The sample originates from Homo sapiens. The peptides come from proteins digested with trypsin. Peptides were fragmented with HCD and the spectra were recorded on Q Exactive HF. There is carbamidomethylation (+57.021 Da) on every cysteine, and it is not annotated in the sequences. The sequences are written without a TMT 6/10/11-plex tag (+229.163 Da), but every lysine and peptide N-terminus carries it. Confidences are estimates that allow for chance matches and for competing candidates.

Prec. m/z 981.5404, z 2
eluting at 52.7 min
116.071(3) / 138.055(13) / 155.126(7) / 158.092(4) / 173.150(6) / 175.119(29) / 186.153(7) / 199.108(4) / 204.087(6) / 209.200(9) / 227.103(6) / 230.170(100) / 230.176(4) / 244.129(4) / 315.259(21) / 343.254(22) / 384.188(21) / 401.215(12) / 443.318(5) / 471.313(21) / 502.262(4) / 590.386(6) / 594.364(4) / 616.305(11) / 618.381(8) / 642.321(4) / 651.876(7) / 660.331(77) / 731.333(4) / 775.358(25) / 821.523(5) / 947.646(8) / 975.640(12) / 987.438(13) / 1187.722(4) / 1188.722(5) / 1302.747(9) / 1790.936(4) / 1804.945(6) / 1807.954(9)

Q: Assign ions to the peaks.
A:
  175.119 y1
  401.215 y3
  502.262 y4
  660.331 y6
  775.358 y7
  987.438 y9
  343.254 b1
  471.313 b2
  618.381 b3
  975.640 b4
  1187.722 b6
  594.364 b6 2+
  1302.747 b7
  651.876 b7 2+
  158.092 y1-NH3
  384.188 y3-NH3
  642.321 y6-H2O
  315.259 a1
  443.318 a2
  590.386 a3
  947.646 a4
  199.108 internal TP
  227.103 internal PE
  230.170 tag ion
  1188.722 b6 13C

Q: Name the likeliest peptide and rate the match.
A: IQFKPDDGTTPER (99%)